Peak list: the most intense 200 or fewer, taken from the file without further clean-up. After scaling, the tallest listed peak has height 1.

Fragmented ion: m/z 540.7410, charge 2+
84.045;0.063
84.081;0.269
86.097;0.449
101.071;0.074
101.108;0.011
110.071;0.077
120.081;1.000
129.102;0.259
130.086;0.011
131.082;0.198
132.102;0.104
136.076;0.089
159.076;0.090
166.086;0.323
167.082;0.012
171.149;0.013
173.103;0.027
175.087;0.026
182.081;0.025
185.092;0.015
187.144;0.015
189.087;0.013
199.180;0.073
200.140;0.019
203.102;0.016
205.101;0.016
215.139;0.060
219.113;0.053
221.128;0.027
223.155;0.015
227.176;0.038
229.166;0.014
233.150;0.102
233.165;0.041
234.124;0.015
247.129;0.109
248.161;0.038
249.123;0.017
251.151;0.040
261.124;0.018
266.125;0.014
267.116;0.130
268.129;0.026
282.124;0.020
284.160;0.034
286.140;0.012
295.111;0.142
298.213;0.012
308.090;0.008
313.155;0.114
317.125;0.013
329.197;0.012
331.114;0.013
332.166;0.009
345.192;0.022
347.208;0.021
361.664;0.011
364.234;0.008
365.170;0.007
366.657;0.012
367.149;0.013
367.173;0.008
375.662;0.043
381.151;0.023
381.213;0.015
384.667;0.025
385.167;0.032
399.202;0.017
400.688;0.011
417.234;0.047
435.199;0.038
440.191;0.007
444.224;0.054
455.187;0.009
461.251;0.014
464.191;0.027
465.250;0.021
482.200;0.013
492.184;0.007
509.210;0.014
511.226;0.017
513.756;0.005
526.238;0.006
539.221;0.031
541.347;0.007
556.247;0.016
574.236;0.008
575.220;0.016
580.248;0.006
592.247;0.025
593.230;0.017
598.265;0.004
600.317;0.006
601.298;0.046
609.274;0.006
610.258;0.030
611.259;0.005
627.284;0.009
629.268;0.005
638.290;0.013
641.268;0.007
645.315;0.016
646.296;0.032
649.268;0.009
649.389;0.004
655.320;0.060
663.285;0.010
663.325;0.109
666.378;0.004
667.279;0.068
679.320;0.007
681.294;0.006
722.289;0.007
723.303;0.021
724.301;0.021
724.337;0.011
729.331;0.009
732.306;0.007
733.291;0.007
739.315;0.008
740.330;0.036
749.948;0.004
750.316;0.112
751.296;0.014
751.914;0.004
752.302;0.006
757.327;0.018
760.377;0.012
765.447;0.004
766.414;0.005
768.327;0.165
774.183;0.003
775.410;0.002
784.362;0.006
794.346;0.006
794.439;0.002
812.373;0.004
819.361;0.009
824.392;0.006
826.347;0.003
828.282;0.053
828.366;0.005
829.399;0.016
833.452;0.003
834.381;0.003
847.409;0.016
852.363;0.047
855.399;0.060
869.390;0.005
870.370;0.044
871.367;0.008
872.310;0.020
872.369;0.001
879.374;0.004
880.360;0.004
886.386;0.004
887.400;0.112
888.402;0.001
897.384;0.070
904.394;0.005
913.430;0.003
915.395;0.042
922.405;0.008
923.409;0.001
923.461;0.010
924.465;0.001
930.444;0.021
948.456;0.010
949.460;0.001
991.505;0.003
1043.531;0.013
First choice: SAQDHQTFF - 0.98
Modified residues: none | Elemental formula: C48H65N13O16 | Theoretical neutral mass: 1079.4672 Da | Precursor mass error: +0.2 ppm | Neutral mass: 1079.467 Da
Ion assignments:
| m/z | ion |
|---|---|
| 166.086 | y1 |
| 313.155 | y2 |
| 679.320 | y5 |
| 794.346 | y6 |
| 922.405 | y7 |
| 159.076 | b2 |
| 667.279 | b6 |
| 768.327 | b7 |
| 384.667 | b7++ |
| 915.395 | b8 |
| 904.394 | y7-H2O |
| 649.268 | b6-H2O |
| 750.316 | b7-H2O |
| 751.296 | b7-NH3 |
| 375.662 | b7-H2O++ |
| 897.384 | b8-H2O |
| 131.082 | a2 |
| 740.330 | a7 |
| 887.400 | a8 |
| 367.173 | internal-HQT |
| 381.151 | internal-QDH |
| 482.200 | internal-DHQT |
| 509.210 | internal-QDHQ |
| 84.045 | imm. Q-NH3 |
| 101.071 | imm. Q |
| 110.071 | imm. H |
| 120.081 | imm. F |
| 752.302 | b7-NH3 isotope |
| 888.402 | a8 isotope |
| 923.409 | y7 isotope |
Further peaks fit a co-eluting peptide: IIAEPGRYY, 2+, precursor 541.29. Ions: y1 182.081, b2 227.176, b3 298.213, y5 655.320, y6 784.362, y7 855.399

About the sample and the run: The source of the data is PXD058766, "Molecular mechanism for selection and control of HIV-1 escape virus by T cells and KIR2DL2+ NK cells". Species listed for the study: Homo sapiens and Human immunodeficiency virus 1. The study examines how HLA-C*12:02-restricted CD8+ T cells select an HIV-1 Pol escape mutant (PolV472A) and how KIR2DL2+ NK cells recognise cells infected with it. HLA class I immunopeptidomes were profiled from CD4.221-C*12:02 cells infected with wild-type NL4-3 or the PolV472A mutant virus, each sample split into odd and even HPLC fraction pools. The sample: strain: CD4.221-C*12:02; material: B lymphoblastoid cells; treatment: HIV-1 NL4-3 PolV472A infection; genotype: virus Pol V472A mutant; time: 3 days post infection; extract: HLA class I peptides (W6/32 immunoprecipitation); fraction: even fraction pool. No protease was added before measurement. The peptides were measured on Q Exactive HF.